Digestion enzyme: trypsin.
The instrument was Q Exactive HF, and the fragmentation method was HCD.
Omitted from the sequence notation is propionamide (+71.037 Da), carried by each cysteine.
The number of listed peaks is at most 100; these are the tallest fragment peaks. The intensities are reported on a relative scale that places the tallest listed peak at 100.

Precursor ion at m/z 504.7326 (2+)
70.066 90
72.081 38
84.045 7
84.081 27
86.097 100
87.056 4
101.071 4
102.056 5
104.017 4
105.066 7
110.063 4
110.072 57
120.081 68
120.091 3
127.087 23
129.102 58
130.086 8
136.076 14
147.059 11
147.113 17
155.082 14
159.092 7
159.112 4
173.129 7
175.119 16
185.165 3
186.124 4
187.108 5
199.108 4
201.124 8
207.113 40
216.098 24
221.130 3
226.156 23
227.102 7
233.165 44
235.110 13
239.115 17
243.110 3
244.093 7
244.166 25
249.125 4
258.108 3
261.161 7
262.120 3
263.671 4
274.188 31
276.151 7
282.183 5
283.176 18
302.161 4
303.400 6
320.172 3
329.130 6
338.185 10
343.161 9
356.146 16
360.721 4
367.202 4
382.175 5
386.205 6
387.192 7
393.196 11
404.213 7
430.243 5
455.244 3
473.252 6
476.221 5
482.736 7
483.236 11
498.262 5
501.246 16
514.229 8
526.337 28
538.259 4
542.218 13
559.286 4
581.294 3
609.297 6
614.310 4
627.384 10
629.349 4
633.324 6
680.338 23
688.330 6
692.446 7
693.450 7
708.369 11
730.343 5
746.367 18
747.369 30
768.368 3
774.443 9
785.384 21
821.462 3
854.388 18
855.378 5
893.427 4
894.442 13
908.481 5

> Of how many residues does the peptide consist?
9 residues.

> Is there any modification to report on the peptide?
Modifications to report: none.

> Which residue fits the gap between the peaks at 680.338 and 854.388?
Observed difference: 174.050. Matching residue: cysteine (C) with propionamide. Residue mass: 174.046.

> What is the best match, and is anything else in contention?
GPCGSFDVR
Probability correct: 95%
Alternative assignments: none in contention

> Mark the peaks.
70.066 (Imm-P), 72.081 (Imm-V), 120.081 (Imm-F), 127.087 (a2), 155.082 (b2), 175.119 (y1), 274.188 (y2), 329.130 (b3), 476.221 (y8 2+), 680.338 (y6), 854.388 (y7)

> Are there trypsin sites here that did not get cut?
Count: 0.

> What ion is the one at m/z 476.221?
The ion observed at m/z 476.221 is y8 2+. It represents the last 8 residues (PCGSFDVR), charge 2+.